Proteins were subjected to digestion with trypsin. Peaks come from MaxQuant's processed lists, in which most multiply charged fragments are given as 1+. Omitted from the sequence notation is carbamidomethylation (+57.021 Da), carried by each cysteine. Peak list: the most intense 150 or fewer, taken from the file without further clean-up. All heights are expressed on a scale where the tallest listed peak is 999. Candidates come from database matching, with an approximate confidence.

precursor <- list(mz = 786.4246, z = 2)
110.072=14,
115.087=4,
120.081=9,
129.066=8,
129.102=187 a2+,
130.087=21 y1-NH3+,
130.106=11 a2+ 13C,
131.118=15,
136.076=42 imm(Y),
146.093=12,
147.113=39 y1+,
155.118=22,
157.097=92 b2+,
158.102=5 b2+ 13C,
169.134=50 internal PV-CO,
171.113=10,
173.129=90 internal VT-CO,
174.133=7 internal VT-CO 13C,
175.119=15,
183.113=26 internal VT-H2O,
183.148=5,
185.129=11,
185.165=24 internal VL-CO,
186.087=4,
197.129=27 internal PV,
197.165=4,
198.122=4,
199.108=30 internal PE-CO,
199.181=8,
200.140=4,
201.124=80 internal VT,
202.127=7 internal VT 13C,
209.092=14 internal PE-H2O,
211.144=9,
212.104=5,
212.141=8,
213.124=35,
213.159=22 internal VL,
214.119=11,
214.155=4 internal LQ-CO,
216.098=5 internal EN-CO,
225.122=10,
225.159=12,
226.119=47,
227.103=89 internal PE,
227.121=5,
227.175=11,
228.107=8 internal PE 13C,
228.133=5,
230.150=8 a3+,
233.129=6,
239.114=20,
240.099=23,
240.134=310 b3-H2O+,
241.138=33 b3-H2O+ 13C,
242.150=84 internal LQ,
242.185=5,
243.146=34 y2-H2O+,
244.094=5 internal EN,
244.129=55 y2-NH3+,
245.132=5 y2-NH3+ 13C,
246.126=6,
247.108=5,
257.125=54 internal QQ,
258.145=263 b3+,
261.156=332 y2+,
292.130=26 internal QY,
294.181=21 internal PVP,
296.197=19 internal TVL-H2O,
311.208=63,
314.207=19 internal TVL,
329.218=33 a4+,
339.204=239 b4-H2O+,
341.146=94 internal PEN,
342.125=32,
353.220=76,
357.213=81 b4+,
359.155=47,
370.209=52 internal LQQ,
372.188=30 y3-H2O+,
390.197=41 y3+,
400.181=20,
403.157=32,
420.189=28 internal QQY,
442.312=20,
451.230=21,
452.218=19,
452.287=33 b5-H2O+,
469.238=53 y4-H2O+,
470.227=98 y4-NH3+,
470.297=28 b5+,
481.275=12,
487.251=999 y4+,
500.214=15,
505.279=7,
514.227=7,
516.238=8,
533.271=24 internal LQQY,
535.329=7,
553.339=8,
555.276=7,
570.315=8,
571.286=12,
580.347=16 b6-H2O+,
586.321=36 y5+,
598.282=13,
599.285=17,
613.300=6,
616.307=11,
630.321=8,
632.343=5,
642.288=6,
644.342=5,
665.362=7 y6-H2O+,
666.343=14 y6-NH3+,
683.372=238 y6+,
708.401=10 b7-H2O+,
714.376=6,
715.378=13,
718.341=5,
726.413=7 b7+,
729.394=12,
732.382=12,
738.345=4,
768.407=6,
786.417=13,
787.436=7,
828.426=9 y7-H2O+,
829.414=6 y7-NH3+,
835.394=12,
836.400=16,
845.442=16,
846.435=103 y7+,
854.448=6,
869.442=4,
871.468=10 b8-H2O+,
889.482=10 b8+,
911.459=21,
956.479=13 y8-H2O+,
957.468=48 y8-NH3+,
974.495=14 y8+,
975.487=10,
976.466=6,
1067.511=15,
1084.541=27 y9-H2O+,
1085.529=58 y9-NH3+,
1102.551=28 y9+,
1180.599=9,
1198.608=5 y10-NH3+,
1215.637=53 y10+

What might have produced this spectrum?
GVTVLQQYPVPENK - 99%

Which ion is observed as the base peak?
For m/z 487.251, the assignment is y4+: the last 4 residues (PENK), charge 1+.

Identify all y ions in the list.
y1, y2, y3, y4, y5, y6, y7, y8, y9 and y10.

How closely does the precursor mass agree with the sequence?
The calculated m/z equals 786.4250; accordingly, the error equals -0.5 ppm.

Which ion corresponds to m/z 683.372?
m/z 683.372: y6+, the last 6 residues (PVPENK), charge 1+.